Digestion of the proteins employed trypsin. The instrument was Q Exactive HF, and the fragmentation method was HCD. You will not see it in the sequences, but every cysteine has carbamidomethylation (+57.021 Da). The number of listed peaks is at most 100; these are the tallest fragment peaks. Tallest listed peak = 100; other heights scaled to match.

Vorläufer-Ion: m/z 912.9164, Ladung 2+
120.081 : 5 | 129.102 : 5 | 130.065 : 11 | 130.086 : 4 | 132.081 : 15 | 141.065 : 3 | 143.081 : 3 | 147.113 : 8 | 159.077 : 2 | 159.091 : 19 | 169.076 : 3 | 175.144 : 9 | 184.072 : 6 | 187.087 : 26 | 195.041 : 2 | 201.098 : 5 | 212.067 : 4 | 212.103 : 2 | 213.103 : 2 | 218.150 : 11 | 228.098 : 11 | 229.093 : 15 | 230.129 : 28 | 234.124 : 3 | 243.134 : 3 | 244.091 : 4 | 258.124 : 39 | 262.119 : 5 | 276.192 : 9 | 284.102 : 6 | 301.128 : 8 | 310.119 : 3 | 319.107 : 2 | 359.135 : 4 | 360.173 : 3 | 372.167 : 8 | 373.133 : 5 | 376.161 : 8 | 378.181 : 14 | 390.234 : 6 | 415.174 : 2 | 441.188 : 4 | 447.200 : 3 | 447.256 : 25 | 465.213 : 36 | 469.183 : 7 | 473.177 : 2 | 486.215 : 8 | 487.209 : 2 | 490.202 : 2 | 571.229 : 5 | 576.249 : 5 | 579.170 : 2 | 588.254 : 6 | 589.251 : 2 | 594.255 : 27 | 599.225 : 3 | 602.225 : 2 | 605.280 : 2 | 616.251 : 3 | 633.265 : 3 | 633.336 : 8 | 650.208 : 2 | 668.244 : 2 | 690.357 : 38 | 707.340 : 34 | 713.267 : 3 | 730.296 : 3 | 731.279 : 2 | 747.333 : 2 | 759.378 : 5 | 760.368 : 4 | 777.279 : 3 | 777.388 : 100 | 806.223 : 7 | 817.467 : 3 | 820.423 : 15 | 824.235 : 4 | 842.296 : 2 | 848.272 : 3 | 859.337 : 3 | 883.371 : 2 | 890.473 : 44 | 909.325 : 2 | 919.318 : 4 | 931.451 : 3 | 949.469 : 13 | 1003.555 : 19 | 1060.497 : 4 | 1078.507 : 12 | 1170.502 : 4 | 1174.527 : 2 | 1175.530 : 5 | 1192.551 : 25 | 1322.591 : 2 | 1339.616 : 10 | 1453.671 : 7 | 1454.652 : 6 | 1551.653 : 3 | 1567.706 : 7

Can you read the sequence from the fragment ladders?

The precursor's neutral mass is 1823.818 Da, given m/z 912.9164 and charge 2+.

y ladder from the C-terminus, baseline water + proton = 19.018:
y1 147.113: +128.095 = K
y2 218.150: +71.037 = A
y3 378.181: +160.031 = C(+57.02)
y4 465.213: +87.032 = S
y5 594.255: +129.042 = E
y6 707.340: +113.085 = L/I
y7 820.423: +113.083 = L/I
y8 949.469: +129.046 = E
y9 1078.507: +129.038 = E
y10 1192.551: +114.044 = N
y11 1339.616: +147.065 = F
y12 1453.671: +114.055 = N
y13 1567.706: +114.035 = N
The whole peptide (MH+) lies 257.12 above the last y ion, matching a gap that could be A + W, or E + K, or E + Q

b series, N-terminal end first, starting from the mass of a proton (1.007):
b2 258.124: +257.117 = a gap that could be A + W, or E + Q
b3 372.167: +114.043 = N
b4 486.215: +114.048 = N

These singly charged ions give only part of the sequence: (257.117 Da)NNFNEELLESCAK. L stands for leucine or isoleucine, which have the same mass.

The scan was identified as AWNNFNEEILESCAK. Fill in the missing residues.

The gap of 257.117 is AW, calculated 257.116.
Total: 1823.815 Da calculated, 1823.818 Da from the precursor.

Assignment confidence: 0.99
Identified fragments:
120.081	immonium F
129.102	y1-H2O
130.086	y1-NH3
147.113	y1
159.091	immonium W
201.098	internal NN-CO
218.150	y2
229.093	internal NN
230.129	a2
234.124	internal NF-CO
243.134	internal EI
244.091	internal NE
258.124	b2
262.119	internal NF
301.128	internal WN
319.107	internal SCA
372.167	b3
373.133	internal NEE
376.161	internal NNF
378.181	y3
415.174	internal WNN
447.200	y4-H2O
465.213	y4
469.183	b4-NH3
486.215	b4
490.202	internal NNFN
576.249	y5-H2O
594.255	y5
616.251	b5-NH3
707.340	y6
730.296	b6-NH3
820.423	y7
859.337	b7-NH3
931.451	y8-H2O
949.469	y8
1060.497	y9-H2O
1078.507	y9
1175.530	y10-NH3
1192.551	y10
1322.591	y11-NH3
1339.616	y11
1453.671	y12
1567.706	y13